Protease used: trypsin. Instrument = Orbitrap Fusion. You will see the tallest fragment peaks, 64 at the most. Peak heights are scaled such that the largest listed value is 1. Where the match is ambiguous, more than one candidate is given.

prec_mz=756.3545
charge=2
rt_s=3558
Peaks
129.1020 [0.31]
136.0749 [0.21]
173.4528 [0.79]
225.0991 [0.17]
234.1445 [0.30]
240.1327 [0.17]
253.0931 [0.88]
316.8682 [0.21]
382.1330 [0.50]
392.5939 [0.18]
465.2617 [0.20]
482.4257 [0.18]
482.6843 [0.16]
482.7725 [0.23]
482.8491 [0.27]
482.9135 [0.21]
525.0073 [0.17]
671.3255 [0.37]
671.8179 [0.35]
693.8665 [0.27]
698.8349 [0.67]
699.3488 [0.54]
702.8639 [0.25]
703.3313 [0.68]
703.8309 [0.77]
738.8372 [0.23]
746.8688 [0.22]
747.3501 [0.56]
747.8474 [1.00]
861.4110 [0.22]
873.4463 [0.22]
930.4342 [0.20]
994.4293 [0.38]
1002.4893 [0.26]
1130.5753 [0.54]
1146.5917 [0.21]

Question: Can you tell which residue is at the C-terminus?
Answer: K = lysine.

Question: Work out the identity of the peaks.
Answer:
234.1445,y2
873.4463,y7
1002.4893,y8
1130.5753,y9
698.8349,y11^2
253.0931,b2
382.1330,b3
129.1020,y1-H2O
225.0991,a2
747.3501,p-H2O^2
747.8474,p-NH3^2
136.0749,immonium Y

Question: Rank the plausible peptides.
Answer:
* DHEKEELSFYSK: 99%

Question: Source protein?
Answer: Glycine--tRNA ligase (glyQS, A0A3E2VQ31, Enterocloster citroniae), residues 264 to 275.

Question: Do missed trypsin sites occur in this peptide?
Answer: Count: 1. Location: after K4.